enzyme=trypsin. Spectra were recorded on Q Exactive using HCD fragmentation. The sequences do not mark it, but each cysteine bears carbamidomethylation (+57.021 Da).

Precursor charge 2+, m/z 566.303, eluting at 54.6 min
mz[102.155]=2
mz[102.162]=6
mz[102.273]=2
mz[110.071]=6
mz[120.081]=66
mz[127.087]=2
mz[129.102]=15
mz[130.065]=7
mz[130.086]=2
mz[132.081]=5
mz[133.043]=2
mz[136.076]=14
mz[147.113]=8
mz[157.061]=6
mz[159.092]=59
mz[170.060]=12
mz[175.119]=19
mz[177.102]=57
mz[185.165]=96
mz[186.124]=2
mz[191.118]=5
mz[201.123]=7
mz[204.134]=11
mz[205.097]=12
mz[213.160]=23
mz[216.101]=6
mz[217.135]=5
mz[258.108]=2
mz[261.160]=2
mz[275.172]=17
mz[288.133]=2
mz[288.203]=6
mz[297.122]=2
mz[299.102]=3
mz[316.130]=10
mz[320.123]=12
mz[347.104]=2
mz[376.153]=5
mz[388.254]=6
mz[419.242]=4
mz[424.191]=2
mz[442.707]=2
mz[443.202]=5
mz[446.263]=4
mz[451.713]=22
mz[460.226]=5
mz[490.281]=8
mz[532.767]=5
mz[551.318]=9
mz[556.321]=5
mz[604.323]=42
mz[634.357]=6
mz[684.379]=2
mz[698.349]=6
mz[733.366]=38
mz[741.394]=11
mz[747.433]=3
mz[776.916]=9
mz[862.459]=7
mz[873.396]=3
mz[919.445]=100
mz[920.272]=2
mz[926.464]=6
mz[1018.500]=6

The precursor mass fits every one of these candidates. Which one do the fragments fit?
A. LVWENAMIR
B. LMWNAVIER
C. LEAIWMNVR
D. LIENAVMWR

Choice A (LVWENAMIR).

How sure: 99%
Peak annotations: y1 (175.119), y2 (288.203), y3 (419.242), y4 (490.281), y5 (604.323), y6 (733.366), y7 (919.445), y7++ (460.226), b2 (213.160), y7-NH3++ (451.713), a2 (185.165), int. WE-CO (288.133), int. WE (316.130), immonium W (159.092)
Further peaks fit a co-eluting peptide: GFDLM[+15.9949]YIAGK/2 at m/z 565.78, with y1 (147.113), y2 (204.134), b2 (205.097), y3 (275.172), b3 (320.123), y4 (388.254), y5 (551.318), y6 (698.349), y8 (926.464)